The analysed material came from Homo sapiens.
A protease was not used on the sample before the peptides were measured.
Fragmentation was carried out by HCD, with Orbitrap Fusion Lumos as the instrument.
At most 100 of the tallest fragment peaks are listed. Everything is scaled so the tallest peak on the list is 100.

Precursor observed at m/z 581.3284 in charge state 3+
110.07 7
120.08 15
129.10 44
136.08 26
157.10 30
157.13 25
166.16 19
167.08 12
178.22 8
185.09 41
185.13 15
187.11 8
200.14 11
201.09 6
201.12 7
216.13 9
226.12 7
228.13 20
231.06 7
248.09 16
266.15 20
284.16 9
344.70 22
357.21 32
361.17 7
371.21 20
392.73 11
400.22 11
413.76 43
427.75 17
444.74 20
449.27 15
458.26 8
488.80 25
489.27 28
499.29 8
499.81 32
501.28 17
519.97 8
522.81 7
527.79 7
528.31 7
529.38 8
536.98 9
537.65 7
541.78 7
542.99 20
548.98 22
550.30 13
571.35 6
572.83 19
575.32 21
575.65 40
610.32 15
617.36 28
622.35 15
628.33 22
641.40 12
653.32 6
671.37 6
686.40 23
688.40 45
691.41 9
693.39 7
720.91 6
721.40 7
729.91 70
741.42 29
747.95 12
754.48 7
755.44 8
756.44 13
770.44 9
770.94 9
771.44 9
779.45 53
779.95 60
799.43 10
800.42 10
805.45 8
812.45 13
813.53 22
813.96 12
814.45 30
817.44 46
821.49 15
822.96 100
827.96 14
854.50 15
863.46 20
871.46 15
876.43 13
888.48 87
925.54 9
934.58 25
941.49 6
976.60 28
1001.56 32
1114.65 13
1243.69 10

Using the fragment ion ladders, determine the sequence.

The uncharged mass of the precursor at m/z 581.3284 (3+) is 1740.963 Da.

y series, C-terminal residue first, counted from water plus a proton (19.018):
y2 248.09: +229.07 = a mass that would fit D + N
y3 361.17: +113.08 = L/I
y4 489.27: +128.10 = K
y5 617.36: +128.09 = K
y6 688.40: +71.04 = A
y7 817.44: +129.04 = E
y8 888.48: +71.04 = A
y9 1001.56: +113.08 = L/I
y10 1114.65: +113.09 = L/I
y11 1243.69: +129.04 = E
From the final y ion to the full peptide (MH+): 498.28 = residues left unassigned

b ions in order from the N-terminus, measured from a proton (1.007):
b2 185.09: +184.08 = a mass that would fit P + S
b3 284.16: +99.07 = V
b5 499.29: +215.13 = a mass that would fit K + S
b6 628.33: +129.04 = E
b7 741.42: +113.09 = L/I
b8 854.50: +113.08 = L/I
b9 925.54: +71.04 = A

Sequence with mass gaps: [184.08 Da]V[215.13 Da]ELLAEAKKL[229.07 Da]. Mass does not tell L from I, so L stands for either.

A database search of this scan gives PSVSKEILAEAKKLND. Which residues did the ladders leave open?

PS weighs 184.085, for the gap of 184.08.
SK weighs 215.127, for the gap of 215.13.
ND weighs 229.070, for the gap of 229.07.
Its calculated mass is 1740.962 Da, and the precursor gives 1740.963.

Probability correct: 99%
Identified fragments:
- a2, 157.10
- int. LA-CO, 157.13
- b2-H2O, 167.08
- b2, 185.09
- int. LA, 185.13
- int. SV, 187.11
- int. AK, 200.14
- int. AE, 201.09
- int. SK, 216.13
- int. LN, 228.13
- y2-NH3, 231.06
- y2, 248.09
- b3-H2O, 266.15
- b3, 284.16
- y6^2+, 344.70
- y3, 361.17
- b7^2+, 371.21
- y7-H2O^2+, 400.22
- b8^2+, 427.75
- y8^2+, 444.74
- int. SKEI, 458.26
- y4, 489.27
- b5, 499.29
- y9^2+, 501.28
- y14^3+, 519.97
- b10^2+, 527.79
- y15^3+, 548.98
- parent-H2O^3+, 575.32
- parent-NH3^3+, 575.65
- b6-H2O, 610.32
- y5, 617.36
- y11^2+, 622.35
- b6, 628.33
- y6-NH3, 671.37
- y12^2+, 686.40
- y6, 688.40
- b13^2+, 691.41
- y13-H2O^2+, 720.91
- y13-NH3^2+, 721.40
- y13^2+, 729.91
- b7, 741.42
- b14^2+, 747.95
- y14-H2O^2+, 770.44
- y14-NH3^2+, 770.94
- y14-NH3^2+ iso1, 771.44
- y14^2+, 779.45
- y14^2+ iso1, 779.95
- y7-H2O, 799.43
- y7-NH3, 800.42
- y15-H2O^2+, 813.96
- y15-NH3^2+, 814.45
- y7, 817.44
- y15^2+, 822.96
- b8, 854.50
- y8-NH3, 871.46
- y8, 888.48
- b9, 925.54
- y9, 1001.56
- y10, 1114.65
- y11, 1243.69